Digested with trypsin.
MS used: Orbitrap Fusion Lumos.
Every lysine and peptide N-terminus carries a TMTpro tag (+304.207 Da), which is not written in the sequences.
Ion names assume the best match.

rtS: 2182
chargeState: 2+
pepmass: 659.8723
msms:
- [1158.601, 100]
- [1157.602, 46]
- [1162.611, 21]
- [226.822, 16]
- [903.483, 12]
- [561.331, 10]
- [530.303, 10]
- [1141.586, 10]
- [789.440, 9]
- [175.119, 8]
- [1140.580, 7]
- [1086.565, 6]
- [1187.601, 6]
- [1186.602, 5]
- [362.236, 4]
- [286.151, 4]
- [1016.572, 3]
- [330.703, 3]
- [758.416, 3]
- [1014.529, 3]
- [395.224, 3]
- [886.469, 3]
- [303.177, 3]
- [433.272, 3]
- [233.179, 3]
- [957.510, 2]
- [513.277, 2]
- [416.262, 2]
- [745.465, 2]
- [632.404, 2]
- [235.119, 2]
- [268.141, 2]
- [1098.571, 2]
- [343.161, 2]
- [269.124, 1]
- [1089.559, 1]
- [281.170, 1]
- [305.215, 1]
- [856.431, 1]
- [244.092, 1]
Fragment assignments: 175.12 [y1], 303.18 [y2], 416.26 [y3], 530.30 [y4], 758.42 [y6], 886.47 [y7], 957.51 [y8], 362.24 [b1], 433.27 [b2], 561.33 [b3], 789.44 [b5], 903.48 [b6], 1016.57 [b7], 286.15 [y2-NH3], 513.28 [y4-NH3], 343.16 [int VEN], 305.22 [tag ion]
Proposed peptide: GAQVENIQR
Confidence in the match: almost certain, 99%
Other candidates: -
Mods: only the fixed ones
Chemical formula: C49[13C]7H96N16[15N]2O18
Bonds covered: 7 of 8
Measured neutral mass: 1317.730 Da
Order not shown by the fragments: V4-E5